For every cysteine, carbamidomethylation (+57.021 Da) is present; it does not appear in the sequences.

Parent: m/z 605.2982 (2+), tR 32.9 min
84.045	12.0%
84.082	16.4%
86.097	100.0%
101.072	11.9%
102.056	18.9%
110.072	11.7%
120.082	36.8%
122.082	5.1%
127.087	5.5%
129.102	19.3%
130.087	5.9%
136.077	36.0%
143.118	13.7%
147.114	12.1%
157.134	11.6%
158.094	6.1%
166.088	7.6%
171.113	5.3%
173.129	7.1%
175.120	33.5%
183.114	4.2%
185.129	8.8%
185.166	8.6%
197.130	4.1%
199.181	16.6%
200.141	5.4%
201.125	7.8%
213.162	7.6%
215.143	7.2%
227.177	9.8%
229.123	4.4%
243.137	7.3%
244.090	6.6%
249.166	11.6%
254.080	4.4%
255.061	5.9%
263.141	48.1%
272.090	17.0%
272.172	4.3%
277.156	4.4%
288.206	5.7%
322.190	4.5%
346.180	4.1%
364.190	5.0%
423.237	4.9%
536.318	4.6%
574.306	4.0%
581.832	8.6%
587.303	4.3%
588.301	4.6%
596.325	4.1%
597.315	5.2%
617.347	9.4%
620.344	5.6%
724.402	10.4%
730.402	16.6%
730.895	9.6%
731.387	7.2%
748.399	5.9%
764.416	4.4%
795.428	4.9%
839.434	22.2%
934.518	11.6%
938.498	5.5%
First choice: [Formyl]-NEVDSTLTFR [fair]
Explained peaks: 175.12 y1; 322.19 y2; 423.24 y3; 536.32 y4; 724.40 y6; 839.43 y7; 938.50 y8; 272.09 b2; 158.09 y1-NH3; 620.34 y5-NH3; 254.08 b2-H2O; 255.06 b2-NH3; 244.09 a2; 84.05 immonium E-H2O; 86.10 immonium L/I; 102.06 immonium E; 120.08 immonium F

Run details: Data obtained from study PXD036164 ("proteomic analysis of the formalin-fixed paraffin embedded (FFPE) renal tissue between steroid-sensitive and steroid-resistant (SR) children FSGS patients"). Sample species: Homo sapiens. Digestion of the proteins employed trypsin. Instrument used: Q Exactive HF. Fragmentation used: HCD.